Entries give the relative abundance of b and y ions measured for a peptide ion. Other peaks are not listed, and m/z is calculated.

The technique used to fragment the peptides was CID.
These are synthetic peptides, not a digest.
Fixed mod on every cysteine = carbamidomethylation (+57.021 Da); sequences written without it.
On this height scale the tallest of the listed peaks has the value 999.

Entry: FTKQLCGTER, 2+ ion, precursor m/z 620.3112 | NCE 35
175.1190	13	y1
249.1234	27	b2
304.1616	56	y2
368.1763	17	y6++
377.2183	64	b3
405.2092	30	y3
418.2102	12	b7++
432.2056	22	y7++
462.2307	185	y4
468.7340	21	b8++
496.2531	999	y8++
505.2769	255	b4
533.2553	30	b9++
546.7770	309	y9++
622.2614	8	y5
735.3454	601	y6
778.3916	81	b6
835.4131	27	b7
863.4040	835	y7
936.4608	26	b8
991.4990	206	y8
1065.5034	85	b9
1092.5466	32	y9

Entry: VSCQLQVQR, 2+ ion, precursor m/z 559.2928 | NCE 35
175.1190	76	y1
187.1077	14	b2
303.1775	286	y2
322.1979	2	y5++
347.1384	24	b3
386.2272	10	y6++
402.2459	417	y3
466.2426	999	y7++
475.1969	93	b4
509.7585	313	y8++
530.3045	498	y4
588.2810	178	b5
643.3886	253	y5
716.3396	222	b6
771.4471	235	y6
815.4080	195	b7
931.4778	109	y7
943.4666	165	b8
1018.5098	19	y8

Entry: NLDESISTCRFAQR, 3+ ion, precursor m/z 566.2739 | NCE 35
175.1190	1	y1
228.1343	68	b2
261.1452	1	y4++
303.1775	1	y2
339.1957	2	y5++
343.1612	10	b3
374.2146	2	y3
419.2111	8	y6++
469.7349	23	y7++
472.2038	12	b4
513.2509	82	y8++
521.2831	8	y4
559.2358	13	b5
569.7929	1	y9++
588.7693	1	b10++
613.3090	75	y10++
662.3035	4	b11++
672.3199	6	b6
677.8303	121	y11++
735.3437	999	y12++
759.3519	3	b7
761.8514	5	b13++
791.8857	18	y13++
837.4148	1	y6
860.3996	1	b8
1025.4945	1	y8

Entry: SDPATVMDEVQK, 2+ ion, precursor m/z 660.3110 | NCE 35
203.0663	3	b2
275.1714	9	y2
300.1190	5	b3
371.1561	28	b4
374.2398	18	y3
375.1786	3	y6++
424.7128	3	y7++
472.2038	74	b5
475.2366	1	y8++
503.2824	31	y4
559.2816	999	y10++
571.2722	118	b6
618.3093	73	y5
702.3127	70	b7
749.3498	254	y6
817.3397	26	b8
848.4182	130	y7
946.3823	27	b9
949.4659	85	y8
1020.5031	18	y9
1045.4507	26	b10
1117.5558	25	y10
1173.5093	68	b11

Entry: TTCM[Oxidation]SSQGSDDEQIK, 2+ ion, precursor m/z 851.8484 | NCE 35
260.1969	24	y2
363.1333	17	b3
388.2554	52	y3
417.6956	1	y7++
446.2064	8	y8++
510.1687	65	b4
510.2356	65	y9++
517.2980	121	y4
553.7516	1	y10++
597.2007	45	b5
597.2676	45	y11++
632.3250	173	y5
670.7853	13	y12++
684.2327	32	b6
747.3519	173	y6
750.8007	999	y13++
812.2913	236	b7
834.3840	465	y7
869.3128	27	b8
891.4054	790	y8
956.3448	33	b9
1019.4640	172	y9
1071.3717	81	b10
1106.4960	280	y10
1186.3987	77	b11
1193.5281	332	y11
1315.4413	52	b12
1340.5635	139	y12
1443.4999	65	b13
1500.5941	30	y13
1556.5840	120	b14
1601.6417	1	y14

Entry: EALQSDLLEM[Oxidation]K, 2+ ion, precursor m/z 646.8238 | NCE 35
201.0870	41	b2
294.1482	200	y2
314.1711	77	b3
325.1831	2	y5++
423.1908	450	y3
426.2126	8	y7++
442.2296	78	b4
490.2419	232	y8++
529.2617	55	b5
536.2748	384	y4
546.7839	535	y9++
582.3025	24	y10++
649.3589	3	y5
757.3727	73	b7
764.3859	276	y6
851.4179	999	y7
870.4567	161	b8
979.4765	286	y8
999.4993	60	b9
1092.5605	68	y9
1146.5347	41	b10
1163.5977	3	y10

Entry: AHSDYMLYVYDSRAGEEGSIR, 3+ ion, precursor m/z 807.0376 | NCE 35
288.2030	7	y2
296.1353	37	b3
353.1367	2	b6++
374.1852	8	y7++
375.2350	10	y3
411.1623	39	b4
432.2565	104	y4
487.7543	23	y9++
491.2104	3	b8++
531.2703	999	y10++
540.7446	8	b9++
561.2991	104	y5
574.2256	65	b5
588.7838	37	y11++
622.2762	3	b10++
670.3155	148	y12++
679.7897	18	b11++
705.2661	75	b6
719.8497	73	y13++
747.3632	28	y7
801.3563	103	b13++
801.3813	103	y14++
818.3502	96	b7
818.4003	96	y8
836.8748	11	b14++
857.9234	281	y15++
865.3856	14	b15++
923.4436	288	y16++
974.5014	13	y9
981.4135	64	b8
994.4282	150	b17++
1004.9753	466	y17++
1022.9389	3	b18++
1061.5334	123	y10
1080.4819	55	b9
1174.5342	12	y20++
1176.5603	10	y11
1243.5452	18	b10
1358.5721	104	b11
1438.6921	6	y13
1672.7424	2	b14

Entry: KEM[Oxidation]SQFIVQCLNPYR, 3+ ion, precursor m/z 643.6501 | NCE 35
203.0938	4	b3++
218.1212	9	y3++
258.1448	34	b2
275.1426	7	y4++
310.6391	11	b5++
338.1823	51	y2
384.1733	222	b6++
405.1802	59	b3
411.7000	101	y6++
435.2350	868	y3
440.7153	232	b7++
475.7293	305	y7++
490.2495	368	b8++
492.2122	34	b4
525.2635	227	y8++
549.2780	794	y4
554.2788	167	b9++
581.8055	49	y9++
620.2708	143	b5
634.2941	999	b10++
655.3397	59	y10++
662.3621	373	y5
690.8361	342	b11++
719.3690	43	y11++
747.8576	891	b12++
762.8850	21	y12++
767.3392	199	b6
796.3840	45	b13++
822.3927	426	y6
836.4027	14	y13++
877.9156	77	b14++
880.4233	392	b7
900.9240	53	y14++
950.4512	337	y7
979.4918	238	b8
1049.5197	139	y8
1107.5503	57	b9
1162.6038	12	y9
1267.5809	3	b10
1494.7080	4	b12

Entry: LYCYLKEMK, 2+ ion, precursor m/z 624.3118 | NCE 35
268.1490	2	y4++
277.1547	86	b2
278.1533	307	y2
406.2227	5	y6++
407.1959	74	y3
421.2175	4	b6++
437.1853	161	b3
485.7388	9	b7++
486.2381	645	y7++
535.2908	143	y4
551.2590	5	b8++
567.7698	498	y8++
600.2487	54	b4
648.3749	145	y5
713.3327	85	b5
811.4382	352	y6
841.4277	35	b6
970.4703	481	b7
971.4689	999	y7
1101.5107	160	b8
1134.5322	44	y8

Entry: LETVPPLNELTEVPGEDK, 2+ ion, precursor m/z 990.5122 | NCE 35
344.1816	17	b3
391.1823	2	y3
443.2500	27	b4
448.2038	6	y4
494.2533	1	y9++
540.3028	2	b5
545.2566	206	y5
558.7746	1	y10++
615.7961	1	y11++
637.3555	1	b6
644.3250	57	y6
672.3381	2	y12++
720.8644	3	y13++
750.4396	13	b7
769.3909	999	y14++
773.3676	18	y7
818.9250	50	y15++
864.4825	17	b8
869.4489	18	y16++
874.4153	26	y8
993.5251	7	b9
1106.6093	13	b10
1116.5419	10	y10
1207.6569	12	b11
1230.5848	27	y11
1336.6995	32	b12
1343.6689	6	y12
1435.7679	114	b13
1440.7217	41	y13
1532.8207	3	b14
1537.7744	516	y14
1589.8422	2	b15
1636.8429	4	y15
1718.8848	7	b16
1737.8905	5	y16
1833.9116	3	b17

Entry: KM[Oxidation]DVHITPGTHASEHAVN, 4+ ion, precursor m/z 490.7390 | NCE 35
196.0859	1	b3++
232.1292	83	y2
245.6201	6	b4++
247.4635	2	b6+++
276.1376	9	b2
281.1461	4	b7+++
285.1375	3	y5++
288.8035	1	y8+++
303.1663	18	y3
313.4970	6	b8+++
314.1496	142	b5++
322.4860	1	y9+++
332.5042	9	b9+++
341.4932	13	y10+++
364.1721	17	y7++
366.1867	10	b10+++
370.6916	130	b6++
391.1646	716	b3
407.5267	32	y12+++
411.8730	258	b11+++
440.2252	42	y4
445.2213	126	y13+++
464.5627	39	b13+++
469.7419	76	b8++
490.2330	1	b4
498.2526	15	b9++
507.5769	20	b14+++
511.7361	27	y10++
523.9305	14	y15+++
548.7764	63	b10++
553.2632	943	b15+++
560.2625	345	y11++
562.2728	74	y16+++
569.2678	23	y5
609.9651	999	b17+++
610.7864	440	y12++
611.2845	451	y17+++
617.3058	53	b11++
627.2919	163	b5
652.8244	21	b12++
656.2998	102	y6
667.3284	129	y13++
696.3405	13	b13++
727.3369	111	y7
735.8578	4	y14++
740.3760	19	b6
760.8618	66	b14++
785.3920	3	y15++
829.3912	47	b15++
841.4236	47	b7
864.9097	30	b16++
914.4440	1	b17++
1022.4650	1	y10
1096.5455	1	b10
1119.5178	5	y11

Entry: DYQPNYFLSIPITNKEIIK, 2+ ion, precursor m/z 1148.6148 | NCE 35
373.2809	12	y3
407.1561	16	b3
502.3235	24	y4
504.2089	9	b4
528.3266	1	y9++
618.2518	51	b5
628.3846	1	y11++
630.4185	19	y5
744.4614	31	y6
758.4609	10	y13++
781.3151	65	b6
845.5091	75	y7
897.9567	17	b15++
928.3835	91	b7
958.5931	15	y8
962.4780	9	b16++
1009.5697	2	y17++
1041.4677	79	b8
1055.6459	999	y9
1075.5620	15	b18++
1091.1013	12	y18++
1128.4996	39	b9
1168.7300	97	y10
1241.5837	55	b10
1255.7620	242	y11
1338.6365	3	b11
1368.8461	115	y12
1451.7206	4	b12
1515.9146	105	y13
1552.7682	3	b13
1678.9778	14	y14
1793.0208	3	y15
1794.9061	13	b15
1890.0735	25	y16
1923.9487	5	b16

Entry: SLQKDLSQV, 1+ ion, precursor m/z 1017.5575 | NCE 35
329.1819	50	b3
333.1768	2	y3
446.2609	5	y4
457.2769	69	b4
561.2878	12	y5
572.3038	525	b5
685.3879	829	b6
689.3828	361	y6
772.4199	605	b7
817.4414	193	y7
900.4785	999	b8
930.5255	11	y8

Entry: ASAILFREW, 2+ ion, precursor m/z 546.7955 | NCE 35
159.0764	7	b2
205.0972	101	y1
230.1135	71	b3
319.1583	2	y4++
334.1397	62	y2
343.1976	349	b4
375.7003	19	y5++
380.2292	3	b7++
432.2423	17	y6++
444.7505	14	b8++
456.2816	509	b5
467.7609	108	y7++
490.2408	283	y3
511.2769	19	y8++
603.3501	145	b6
637.3093	999	y4
750.3933	789	y5
759.4512	216	b7
863.4774	126	y6
888.4938	298	b8
934.5145	66	y7
1021.5466	6	y8